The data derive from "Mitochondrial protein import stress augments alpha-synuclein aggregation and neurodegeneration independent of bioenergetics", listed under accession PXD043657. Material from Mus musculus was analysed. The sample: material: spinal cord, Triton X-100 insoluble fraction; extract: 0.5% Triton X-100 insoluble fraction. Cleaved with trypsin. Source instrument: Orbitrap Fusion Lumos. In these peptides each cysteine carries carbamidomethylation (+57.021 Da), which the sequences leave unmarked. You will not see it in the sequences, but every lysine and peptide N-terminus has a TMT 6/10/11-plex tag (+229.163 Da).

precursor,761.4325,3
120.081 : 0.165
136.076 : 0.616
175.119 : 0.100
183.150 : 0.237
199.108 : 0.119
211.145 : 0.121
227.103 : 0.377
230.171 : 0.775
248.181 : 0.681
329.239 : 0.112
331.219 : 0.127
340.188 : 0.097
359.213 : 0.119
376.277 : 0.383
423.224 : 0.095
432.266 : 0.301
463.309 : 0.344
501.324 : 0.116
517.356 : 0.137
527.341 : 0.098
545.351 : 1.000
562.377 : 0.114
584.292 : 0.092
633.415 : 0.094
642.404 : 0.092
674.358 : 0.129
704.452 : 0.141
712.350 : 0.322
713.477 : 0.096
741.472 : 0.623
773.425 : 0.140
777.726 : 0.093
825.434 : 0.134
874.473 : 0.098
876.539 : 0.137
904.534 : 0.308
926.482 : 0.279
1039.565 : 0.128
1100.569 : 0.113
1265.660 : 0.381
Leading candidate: TTIPVYLPEITIGAHQGSR
P(correct): 0.99
Modifications: only the fixed ones | Chemical formula: C100[13C]4H169N26[15N]O30 | Calculated monoisotopic mass: 2281.2633 Da | Protein match: NADH dehydrogenase [ubiquinone] 1 alpha subcomplex subunit 10, mitochondrial (Ndufa10, Q99LC3) | Observed mass: 2281.276 Da | Stretches of unproven order: P8-E9, G13-A14, H15-S18
Matched peaks: 545.351 b3 | 230.171 intact tag | 741.472 b5 | 136.076 imm Y | 1265.660 y12 | 227.103 PE internal | 712.350 y7 | 904.534 b6 | 432.266 b2 | 926.482 y9 | 183.150 IP-CO internal | 517.356 a3 | 876.539 a6 | 825.434 y8 | 1039.565 y10 | 331.219 b1 | 211.145 IP internal | 199.108 PE-CO internal | 175.119 y1 | 527.341 b3-H2O | 340.188 LPE internal | 713.477 a5 | 584.292 y5 | 642.404 b4